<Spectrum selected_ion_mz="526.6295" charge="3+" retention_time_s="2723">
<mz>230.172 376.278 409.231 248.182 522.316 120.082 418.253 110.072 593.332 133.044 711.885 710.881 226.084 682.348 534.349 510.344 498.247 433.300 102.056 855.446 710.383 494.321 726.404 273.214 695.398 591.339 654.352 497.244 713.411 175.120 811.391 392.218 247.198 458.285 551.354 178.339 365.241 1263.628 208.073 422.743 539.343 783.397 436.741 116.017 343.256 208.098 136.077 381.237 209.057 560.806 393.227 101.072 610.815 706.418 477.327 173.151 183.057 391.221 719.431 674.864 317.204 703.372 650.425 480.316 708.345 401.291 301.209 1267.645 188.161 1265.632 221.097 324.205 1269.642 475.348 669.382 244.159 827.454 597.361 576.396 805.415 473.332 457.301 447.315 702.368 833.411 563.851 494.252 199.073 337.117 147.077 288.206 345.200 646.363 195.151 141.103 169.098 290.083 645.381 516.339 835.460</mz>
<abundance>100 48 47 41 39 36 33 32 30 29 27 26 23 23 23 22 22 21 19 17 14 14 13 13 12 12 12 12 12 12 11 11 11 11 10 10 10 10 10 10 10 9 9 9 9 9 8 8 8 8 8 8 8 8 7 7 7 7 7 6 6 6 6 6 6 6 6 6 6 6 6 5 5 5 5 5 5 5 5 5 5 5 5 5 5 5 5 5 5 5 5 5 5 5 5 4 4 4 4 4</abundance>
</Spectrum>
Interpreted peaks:
  376.28 y1 +K[+229.1629]
  433.30 y2 +G
  593.33 y3 +C[+57.0215]
  706.42 y4 +I
  835.46 y5 +E
  560.81 y7^2+ +RE
  343.26 b1 +[+229.1629]-I
  458.29 b2 +D
  436.74 b5^2+ +REE
  345.20 y4-NH3^2+
  409.23 y5-H2O^2+
  597.36 b3-NH3
  726.40 b4-NH3
  855.45 b5-NH3
  102.06 imm(E)
  133.04 imm(C(cam))
  230.17 whole tag
Ranking:
  [+229.1629]-IDREEIC[+57.0215]GK[+229.1629] (35%)
  [+229.1629]-LDREEIC[+57.0215]GK[+229.1629] (30%)
  [+229.1629]-IDREELC[+57.0215]GK[+229.1629] (30%)
Observed mass: 1576.867 Da

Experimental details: Species in the dataset: Homo sapiens and Rattus norvegicus. The proteins had been digested by trypsin. Mass spectrometer: Orbitrap Fusion Lumos. Fragmentation method: HCD.